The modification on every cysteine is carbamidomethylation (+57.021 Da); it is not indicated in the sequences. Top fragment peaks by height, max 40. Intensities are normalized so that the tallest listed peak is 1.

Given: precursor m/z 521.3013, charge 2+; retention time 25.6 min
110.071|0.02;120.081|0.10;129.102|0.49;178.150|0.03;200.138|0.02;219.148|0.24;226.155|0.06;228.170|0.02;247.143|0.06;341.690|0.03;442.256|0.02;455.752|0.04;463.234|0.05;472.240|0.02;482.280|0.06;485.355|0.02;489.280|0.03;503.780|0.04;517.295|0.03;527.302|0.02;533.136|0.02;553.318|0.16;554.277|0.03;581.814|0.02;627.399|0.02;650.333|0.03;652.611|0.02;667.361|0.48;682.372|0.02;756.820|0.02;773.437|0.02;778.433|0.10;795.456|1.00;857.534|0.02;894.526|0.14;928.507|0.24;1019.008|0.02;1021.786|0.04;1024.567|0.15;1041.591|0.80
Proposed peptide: FVKNAGRHL
Confidence: very high, 99%
Other candidates: nothing close
PTMs: none | Chemical formula: C47H76N16O11 | Theoretical neutral mass: 1040.5879 Da | Precursor mass error: +0.1 ppm | Cleavages seen: 7 of 8 | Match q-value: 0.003 | Order not shown by the fragments: G6-R7
Explained peaks:
110.071 immonium H
120.081 immonium F
219.148 a2
228.170 VK internal
247.143 b2
455.752 b8^2+
482.280 y4
489.280 b4
553.318 y5
650.333 y6-NH3
667.361 y6
773.437 b7
778.433 y7-NH3
795.456 y7
894.526 y8
1041.591 precursor

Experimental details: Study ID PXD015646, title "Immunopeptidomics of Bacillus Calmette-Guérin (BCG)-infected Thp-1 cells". Measurement was carried out with no protease digestion. Spectra were acquired on Orbitrap Fusion Lumos.